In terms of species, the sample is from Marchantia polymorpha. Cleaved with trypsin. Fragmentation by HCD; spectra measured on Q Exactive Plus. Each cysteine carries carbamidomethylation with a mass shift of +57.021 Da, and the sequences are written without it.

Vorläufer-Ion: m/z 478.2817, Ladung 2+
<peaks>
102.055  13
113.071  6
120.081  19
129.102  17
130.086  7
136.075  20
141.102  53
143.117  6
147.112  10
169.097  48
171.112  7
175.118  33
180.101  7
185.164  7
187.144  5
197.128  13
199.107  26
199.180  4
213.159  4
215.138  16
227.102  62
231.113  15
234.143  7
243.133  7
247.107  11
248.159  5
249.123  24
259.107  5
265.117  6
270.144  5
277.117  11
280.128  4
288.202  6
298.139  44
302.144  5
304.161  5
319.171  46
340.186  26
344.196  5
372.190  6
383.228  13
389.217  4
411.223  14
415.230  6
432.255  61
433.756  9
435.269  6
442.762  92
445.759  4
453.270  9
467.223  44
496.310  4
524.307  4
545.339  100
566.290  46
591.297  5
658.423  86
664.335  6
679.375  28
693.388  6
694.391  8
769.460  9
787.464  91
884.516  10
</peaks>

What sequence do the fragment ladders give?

Precursor m/z 478.2817, charge 2+, neutral mass 954.549 Da.

y series from the C-terminal end, starting value H2O + H+ (19.018):
y1 175.118: +156.100 = R
y3 319.171: +144.053 = a mass that would fit G + S
y4 432.255: +113.084 = L/I
y5 545.339: +113.084 = L/I
y6 658.423: +113.084 = L/I
y7 787.464: +129.041 = E
y8 884.516: +97.052 = P
From the last y ion to the whole peptide (MH+): 71.04 = A

b ladder, starting at 1.007 for a proton, read from the N-terminus:
b2 169.097: +168.090 = a mass that would fit A + P
b3 298.139: +129.042 = E
b4 411.223: +113.084 = L/I
b5 524.307: +113.084 = L/I

Putting the steps together: APELLL{144.053}R. This is not a full sequence. Leu and Ile weigh the same, so both are written L.

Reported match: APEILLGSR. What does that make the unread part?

- GS: calculated 144.053, observed 144.053
Total: 954.550 Da calculated, 954.549 Da from the precursor.

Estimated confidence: firm
Fragment assignments: imm. E 102.055 | a2 141.102 | internal-LG-CO 143.117 | b2 169.097 | internal-LG 171.112 | y1 175.118 | internal-PE-CO 199.107 | internal-EI-CO 215.138 | internal-PE 227.102 | internal-EI 243.133 | a3 270.144 | b3-H2O 280.128 | b3 298.139 | y3-NH3 302.144 | y3 319.171 | internal-PEI 340.186 | a4 383.228 | b4 411.223 | y4-NH3 415.230 | y4 432.255 | y8-H2O^2+ 433.756 | y8^2+ 442.762 | internal-PEIL 453.270 | a5 496.310 | b5 524.307 | y5 545.339 | y6 658.423 | y7-H2O 769.460 | y7 787.464 | y8 884.516